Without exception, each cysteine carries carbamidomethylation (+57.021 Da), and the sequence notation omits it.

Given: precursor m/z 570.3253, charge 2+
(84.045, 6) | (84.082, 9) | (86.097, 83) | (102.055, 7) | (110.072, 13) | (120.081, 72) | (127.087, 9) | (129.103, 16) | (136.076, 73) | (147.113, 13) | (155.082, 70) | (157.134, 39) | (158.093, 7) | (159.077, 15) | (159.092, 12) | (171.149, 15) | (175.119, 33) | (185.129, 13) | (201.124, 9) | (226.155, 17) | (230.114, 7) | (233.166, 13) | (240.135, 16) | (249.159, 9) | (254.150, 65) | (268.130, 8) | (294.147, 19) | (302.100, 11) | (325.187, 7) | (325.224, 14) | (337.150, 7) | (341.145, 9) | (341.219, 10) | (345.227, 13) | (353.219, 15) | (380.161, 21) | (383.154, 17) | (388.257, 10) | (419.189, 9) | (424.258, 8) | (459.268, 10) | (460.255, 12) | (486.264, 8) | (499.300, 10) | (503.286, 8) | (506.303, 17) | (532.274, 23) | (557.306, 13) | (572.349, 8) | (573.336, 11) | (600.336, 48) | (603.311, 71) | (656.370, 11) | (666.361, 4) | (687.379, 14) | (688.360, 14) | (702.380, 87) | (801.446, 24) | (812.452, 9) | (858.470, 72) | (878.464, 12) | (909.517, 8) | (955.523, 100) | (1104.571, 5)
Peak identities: 84.045 [immonium E-H2O]; 86.097 [immonium L/I]; 102.055 [immonium E]; 157.134 [a2]; 158.093 [y1-NH3]; 175.119 [y1]; 185.129 [b2]; 254.150 [int. PGV]; 353.219 [int. PGVV]; 419.189 [y3]; 424.258 [int. PGVVA]; 532.274 [y4]; 603.311 [y5]; 702.380 [y6]; 801.446 [y7]; 858.470 [y8]; 955.523 [y9]
Best hit: ALPGVVALS[Formyl]ER
Probability correct: 0.90
PTMs: formylation on S9
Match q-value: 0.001
Source protein: Phosphoglycerate kinase (SMACR_03048, A0A8S8ZW14)
Position in protein: 407-417

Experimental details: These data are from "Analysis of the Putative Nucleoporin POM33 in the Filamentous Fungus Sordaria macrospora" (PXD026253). The sample comes from Sordaria macrospora. The sample: material: mycelium; medium: biomalt maize medium (BMM), liquid; time: 3 days growth; extract: anti-TagRFP-T pulldown, in-gel tryptic digest. Digestion of the proteins employed trypsin. Instrument | Q Exactive HF. The peak lists were processed by MaxQuant, which moves fragments of known charge to their 1+ m/z.